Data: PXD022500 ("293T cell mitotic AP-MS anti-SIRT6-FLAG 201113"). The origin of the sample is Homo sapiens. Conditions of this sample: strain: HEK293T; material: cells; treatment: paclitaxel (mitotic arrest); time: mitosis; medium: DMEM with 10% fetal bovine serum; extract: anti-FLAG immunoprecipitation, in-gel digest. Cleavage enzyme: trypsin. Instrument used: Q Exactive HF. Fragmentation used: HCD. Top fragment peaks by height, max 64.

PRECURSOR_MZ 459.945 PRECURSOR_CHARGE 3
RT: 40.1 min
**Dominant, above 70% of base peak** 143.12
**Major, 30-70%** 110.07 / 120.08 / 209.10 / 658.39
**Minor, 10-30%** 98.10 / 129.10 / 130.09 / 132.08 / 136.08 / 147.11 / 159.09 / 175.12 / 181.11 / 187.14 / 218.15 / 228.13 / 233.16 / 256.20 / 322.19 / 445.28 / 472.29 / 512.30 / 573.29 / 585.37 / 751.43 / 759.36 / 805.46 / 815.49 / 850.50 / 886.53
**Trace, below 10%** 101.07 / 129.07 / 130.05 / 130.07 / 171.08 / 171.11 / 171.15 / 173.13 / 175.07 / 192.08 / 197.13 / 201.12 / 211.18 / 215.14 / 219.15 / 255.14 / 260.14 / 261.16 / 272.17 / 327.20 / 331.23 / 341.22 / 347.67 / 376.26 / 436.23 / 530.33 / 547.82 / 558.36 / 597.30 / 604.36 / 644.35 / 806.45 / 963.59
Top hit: (+57.02)-LIAHAGSLLNLAK
Confidence: probable, 85%
Monoisotopic mass: 1376.8140 Da | Intensity explained: 40% | Bonds covered: 10 of 12 | Measured neutral mass: 1376.813 Da | Stretches of unproven order: G6-L8
Fragment ions: 110.07 [immonium H], 129.10 [y_1-H2O], 130.09 [y_1-NH3], 143.12 [a_1], 147.11 [y_1], 171.11 [b_1], 201.12 [y_2-NH3], 218.15 [y_2], 256.20 [a_2], 322.19 [IAH internal], 331.23 [y_3], 341.22 [LLN internal], 445.28 [y_4], 512.30 [y_10²⁺], 547.82 [y_11²⁺], 558.36 [y_5], 604.36 [y_12²⁺], 815.49 [y_8], 886.53 [y_9]